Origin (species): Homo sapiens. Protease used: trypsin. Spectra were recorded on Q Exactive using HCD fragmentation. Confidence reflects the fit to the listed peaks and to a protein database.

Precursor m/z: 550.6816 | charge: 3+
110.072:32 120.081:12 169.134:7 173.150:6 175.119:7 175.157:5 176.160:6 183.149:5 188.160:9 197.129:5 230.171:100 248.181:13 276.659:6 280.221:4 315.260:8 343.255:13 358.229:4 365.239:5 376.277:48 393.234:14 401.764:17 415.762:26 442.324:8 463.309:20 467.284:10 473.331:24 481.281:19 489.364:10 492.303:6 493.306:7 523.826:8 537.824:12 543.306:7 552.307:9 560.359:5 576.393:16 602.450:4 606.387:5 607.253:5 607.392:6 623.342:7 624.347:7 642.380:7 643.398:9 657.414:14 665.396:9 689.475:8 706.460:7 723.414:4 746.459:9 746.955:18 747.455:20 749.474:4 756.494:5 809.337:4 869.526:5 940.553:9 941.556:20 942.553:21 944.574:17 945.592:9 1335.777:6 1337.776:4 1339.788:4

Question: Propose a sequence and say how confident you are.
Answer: {"(+229.16)-K(+229.16)NEMLLSK(+229.16)": "confident"}

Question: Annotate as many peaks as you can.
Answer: 230.171 = cleaved tag, 376.277 = y(1), 415.762 = b(3)(2+), 463.309 = y(2), 481.281 = b(4)(2+), 576.393 = y(3), 537.824 = b(5)(2+), 689.475 = y(4)

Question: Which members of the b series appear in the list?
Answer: b3, b4 and b5.

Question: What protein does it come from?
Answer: Coiled-coil domain-containing protein 93 (CCDC93, Q567U6), residues 618 to 625.

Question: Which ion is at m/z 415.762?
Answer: For m/z 415.762, the assignment is b(3)(2+): the first 3 residues (KNE), charge 2+.